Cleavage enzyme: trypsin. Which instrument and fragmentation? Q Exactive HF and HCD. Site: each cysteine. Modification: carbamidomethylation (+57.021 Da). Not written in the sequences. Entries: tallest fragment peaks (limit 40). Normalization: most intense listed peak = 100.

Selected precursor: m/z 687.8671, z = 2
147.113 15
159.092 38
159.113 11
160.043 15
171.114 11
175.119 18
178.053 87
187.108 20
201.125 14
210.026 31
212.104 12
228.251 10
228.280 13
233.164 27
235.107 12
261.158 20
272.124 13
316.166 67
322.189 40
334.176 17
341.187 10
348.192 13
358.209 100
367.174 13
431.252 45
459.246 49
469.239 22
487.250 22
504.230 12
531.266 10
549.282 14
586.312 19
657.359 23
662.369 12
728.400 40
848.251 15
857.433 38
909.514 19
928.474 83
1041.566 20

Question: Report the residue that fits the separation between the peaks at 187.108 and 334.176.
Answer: The gap amounts to 147.068; the matching residue is phenylalanine (F) at residue mass 147.068.

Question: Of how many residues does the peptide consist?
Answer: 13 residues.

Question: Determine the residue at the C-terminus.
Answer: Lysine, i.e. K.

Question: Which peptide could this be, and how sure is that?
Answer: VSFIAEAAVEPNK (0.99)

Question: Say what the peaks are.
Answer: 147.113 y1, 159.113 a2, 171.114 int AV, 187.108 b2, 212.104 int PN, 235.107 int SF, 261.158 y2, 272.124 int AEA, 316.166 b3-H2O, 334.176 b3, 341.187 y3-NH3, 348.192 int SFI, 358.209 y3, 469.239 y4-H2O, 487.250 y4, 586.312 y5, 657.359 y6, 728.400 y7, 857.433 y8, 928.474 y9, 1041.566 y10

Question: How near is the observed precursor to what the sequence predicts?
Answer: Calculation gives m/z 687.8668, hence an error of +0.4 ppm.

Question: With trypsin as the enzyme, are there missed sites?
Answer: No site was missed.